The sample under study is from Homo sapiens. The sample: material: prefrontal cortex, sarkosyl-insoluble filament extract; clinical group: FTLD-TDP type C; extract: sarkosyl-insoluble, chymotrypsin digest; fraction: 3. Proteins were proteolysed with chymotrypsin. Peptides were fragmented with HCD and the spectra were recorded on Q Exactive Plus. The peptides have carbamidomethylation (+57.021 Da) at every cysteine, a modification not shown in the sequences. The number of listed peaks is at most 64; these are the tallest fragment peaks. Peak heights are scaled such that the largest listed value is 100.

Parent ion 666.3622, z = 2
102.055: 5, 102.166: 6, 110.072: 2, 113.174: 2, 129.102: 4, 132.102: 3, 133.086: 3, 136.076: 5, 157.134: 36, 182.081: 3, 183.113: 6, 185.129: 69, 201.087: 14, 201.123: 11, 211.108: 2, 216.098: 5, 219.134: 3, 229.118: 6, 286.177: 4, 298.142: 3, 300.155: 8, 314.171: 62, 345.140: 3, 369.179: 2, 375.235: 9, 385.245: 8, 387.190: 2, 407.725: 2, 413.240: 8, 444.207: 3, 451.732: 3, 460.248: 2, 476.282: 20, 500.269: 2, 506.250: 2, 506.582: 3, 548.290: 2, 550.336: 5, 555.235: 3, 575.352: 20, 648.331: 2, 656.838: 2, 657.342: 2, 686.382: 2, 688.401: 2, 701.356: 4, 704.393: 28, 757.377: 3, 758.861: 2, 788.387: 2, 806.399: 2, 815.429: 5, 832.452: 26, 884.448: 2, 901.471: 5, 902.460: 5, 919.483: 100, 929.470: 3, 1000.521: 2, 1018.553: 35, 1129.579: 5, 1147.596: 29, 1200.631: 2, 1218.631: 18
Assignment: IAEVSQEVTRSL (high)
PTMs: none
Molecular formula: C56H98N16O21
Calculated monoisotopic mass: 1330.7092 Da
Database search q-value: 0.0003
Protein's organism: Homo sapiens
Measured neutral mass: 1330.710 Da
Termini: one end was not made by the enzyme
Order taken from the database: none
Marked peaks:
  102.06 imm(E)
  132.10 y1
  157.13 a2
  185.13 b2
  201.09 AE internal
  201.12 y2-18
  211.11 EV-18 internal
  216.10 SQ internal
  219.13 y2
  229.12 EV internal
  286.18 a3
  300.16 AEV internal
  314.17 b3
  345.14 SQE internal
  375.24 y3
  385.25 a4
  387.19 AEVS internal
  407.73 y7-18^2
  413.24 b4
  444.21 EVSQ internal
  451.73 y8-17^2
  460.25 y8^2
  476.28 y4
  500.27 b5
  548.29 b10-18^2
  575.35 y5
  686.38 y6-18
  704.39 y6
  757.38 b7
  815.43 y7-17
  832.45 y7
  901.47 y8-18
  902.46 y8-17
  919.48 y8
  1018.55 y9
  1129.58 y10-18
  1147.60 y10
  1200.63 b11
  1218.63 y11